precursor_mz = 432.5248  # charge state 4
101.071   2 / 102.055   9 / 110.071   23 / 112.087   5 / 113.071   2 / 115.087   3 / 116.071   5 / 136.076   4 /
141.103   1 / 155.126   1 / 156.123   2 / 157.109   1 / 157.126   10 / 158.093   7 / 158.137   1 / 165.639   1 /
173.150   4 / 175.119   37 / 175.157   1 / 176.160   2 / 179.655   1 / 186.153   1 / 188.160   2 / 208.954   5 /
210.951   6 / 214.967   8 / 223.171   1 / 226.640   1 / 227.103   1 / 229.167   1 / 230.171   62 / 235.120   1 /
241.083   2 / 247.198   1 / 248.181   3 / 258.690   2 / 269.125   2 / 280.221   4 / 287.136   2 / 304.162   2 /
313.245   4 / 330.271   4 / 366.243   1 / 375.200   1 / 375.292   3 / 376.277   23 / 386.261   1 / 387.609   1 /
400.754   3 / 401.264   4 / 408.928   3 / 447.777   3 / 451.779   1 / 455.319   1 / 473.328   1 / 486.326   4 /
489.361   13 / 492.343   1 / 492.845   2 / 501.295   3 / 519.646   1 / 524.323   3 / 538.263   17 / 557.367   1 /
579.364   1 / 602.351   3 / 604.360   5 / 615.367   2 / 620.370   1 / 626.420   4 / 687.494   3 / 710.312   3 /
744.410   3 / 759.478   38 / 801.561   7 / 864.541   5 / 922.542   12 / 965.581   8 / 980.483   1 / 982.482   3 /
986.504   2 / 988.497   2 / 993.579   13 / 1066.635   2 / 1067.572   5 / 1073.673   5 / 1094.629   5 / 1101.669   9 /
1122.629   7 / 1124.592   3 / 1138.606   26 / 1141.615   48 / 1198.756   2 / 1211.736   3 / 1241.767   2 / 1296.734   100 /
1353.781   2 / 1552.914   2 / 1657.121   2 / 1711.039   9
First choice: K(tmt)QEEK(tmt)HLK(tmt)
Confidence in the match: 70%
Runners-up: (tmt)-KQEEK(tmt)HLK(tmt), probability 15%
Same sequence; the site is what is uncertain.
Protein: Arf-GAP domain and FG repeat-containing protein 1 (AGFG1, P52594); Precursor neutral mass: 1726.070 Da
Assigned peaks, assuming the first: 230.171 whole tag; 110.071 immonium H; 376.277 y1; 489.361 y2; 1101.669 b5; 102.055 immonium E; 1073.673 a5; 330.271 a1; 626.420 y3; 486.326 b2; 744.410 b4; 1241.767 y6; 615.367 b3; 101.071 immonium Q; 492.343 y4++

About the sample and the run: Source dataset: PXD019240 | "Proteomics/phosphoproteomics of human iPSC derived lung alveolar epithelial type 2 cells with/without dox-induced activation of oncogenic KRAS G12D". The sample comes from Homo sapiens. Experimental condition: strain: iPSC line with NKX2-1 GFP and SFTPC tdTomato reporters; material: iPSC-derived alveolar epithelial type 2 cells; genotype: doxycycline-inducible KRAS G12D in AAVS1; extract: whole proteome; tmt mix: doxycycline vs vehicle. Proteins were cut into peptides with trypsin. Note that the instrument was Q Exactive HF-X. Fragments with a clear isotope pattern were recalculated as singly charged ions.